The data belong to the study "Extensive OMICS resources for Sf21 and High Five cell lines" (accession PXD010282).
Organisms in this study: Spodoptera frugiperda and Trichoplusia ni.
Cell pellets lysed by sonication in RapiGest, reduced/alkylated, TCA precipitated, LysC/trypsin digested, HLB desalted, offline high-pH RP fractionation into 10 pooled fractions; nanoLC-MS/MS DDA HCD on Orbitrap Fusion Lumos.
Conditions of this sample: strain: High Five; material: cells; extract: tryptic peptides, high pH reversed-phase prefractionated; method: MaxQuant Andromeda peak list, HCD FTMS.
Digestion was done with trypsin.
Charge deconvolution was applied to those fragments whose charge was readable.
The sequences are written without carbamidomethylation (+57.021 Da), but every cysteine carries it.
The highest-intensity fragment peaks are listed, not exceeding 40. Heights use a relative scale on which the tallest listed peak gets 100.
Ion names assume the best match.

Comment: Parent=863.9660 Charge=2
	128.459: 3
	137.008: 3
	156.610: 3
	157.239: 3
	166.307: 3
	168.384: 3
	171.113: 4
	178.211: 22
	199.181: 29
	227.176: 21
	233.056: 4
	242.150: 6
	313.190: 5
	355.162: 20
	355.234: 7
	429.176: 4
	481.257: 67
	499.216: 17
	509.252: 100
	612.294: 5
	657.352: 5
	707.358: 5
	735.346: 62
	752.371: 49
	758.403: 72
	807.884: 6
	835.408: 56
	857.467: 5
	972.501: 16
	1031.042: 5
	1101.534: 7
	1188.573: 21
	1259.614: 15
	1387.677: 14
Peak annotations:
y7 758.403
y8 +V 857.467
y9 +D 972.501
y10 +E 1101.534
y11 +S 1188.573
y12 +A 1259.614
y14 +GA 1387.677
b2 +LI 227.176
a2 199.181
internal-LGA 242.150
internal-ILGA 355.234
internal-PNSAE 499.216
Rank 1: LILGAASEDVPNSAEIK (prob. 0.99)
Modified residues: none
Theoretical neutral mass: 1725.9149 Da
Intensity explained: 34%
Bond coverage: 8 of 16
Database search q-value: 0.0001
Observed mass: 1725.917 Da
Order taken from the database: G4-A5, P11-K17